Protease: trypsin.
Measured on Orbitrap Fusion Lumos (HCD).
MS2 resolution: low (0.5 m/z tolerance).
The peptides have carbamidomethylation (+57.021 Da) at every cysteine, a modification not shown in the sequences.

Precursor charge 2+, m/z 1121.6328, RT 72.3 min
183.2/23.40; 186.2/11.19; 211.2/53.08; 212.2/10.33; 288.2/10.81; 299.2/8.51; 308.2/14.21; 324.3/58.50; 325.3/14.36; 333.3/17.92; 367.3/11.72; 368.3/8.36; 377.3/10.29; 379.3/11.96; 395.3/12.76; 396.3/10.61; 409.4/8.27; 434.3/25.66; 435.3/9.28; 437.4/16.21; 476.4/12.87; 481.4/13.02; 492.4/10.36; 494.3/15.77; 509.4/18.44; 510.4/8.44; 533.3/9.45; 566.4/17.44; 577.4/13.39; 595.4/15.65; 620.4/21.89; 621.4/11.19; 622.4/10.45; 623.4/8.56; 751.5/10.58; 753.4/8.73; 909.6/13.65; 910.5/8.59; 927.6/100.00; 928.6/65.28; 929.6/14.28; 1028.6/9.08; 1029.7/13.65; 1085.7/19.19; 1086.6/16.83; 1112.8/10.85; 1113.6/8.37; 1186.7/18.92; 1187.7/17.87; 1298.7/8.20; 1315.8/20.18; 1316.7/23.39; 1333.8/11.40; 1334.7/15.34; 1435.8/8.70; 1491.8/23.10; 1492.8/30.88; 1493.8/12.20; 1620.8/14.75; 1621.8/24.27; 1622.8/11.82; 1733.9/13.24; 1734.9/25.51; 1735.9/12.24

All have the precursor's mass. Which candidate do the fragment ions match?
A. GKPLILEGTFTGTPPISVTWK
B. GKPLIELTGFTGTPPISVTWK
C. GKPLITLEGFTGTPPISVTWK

A fits best. Matches (b and y ions) = 20 for A, 18 for B and 16 for C.

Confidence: 99%
Peak annotations: 927.6 y8, 928.6 y8 isotope, 434.3 y3, 1316.7 y12-NH3, 1491.8 y14, 620.4 y5, 1315.8 b13, 1085.7 y10, 1186.7 y11, 509.4 b5, 333.3 y2, 1187.7 y11 isotope, 1620.8 y15, 909.6 b9, 1733.9 y16, 481.4 a5, 379.3 b4-NH3, 1333.8 y12, 186.2 b2, 621.4 y5 isotope, 1112.8 p-H2O 2+, 396.3 b4, 751.5 b7, 622.4 b6, 492.4 b5-NH3, 533.3 y4, 435.3 y3 isotope, 1028.6 y9, 510.4 b5 isotope, 1298.7 b13-NH3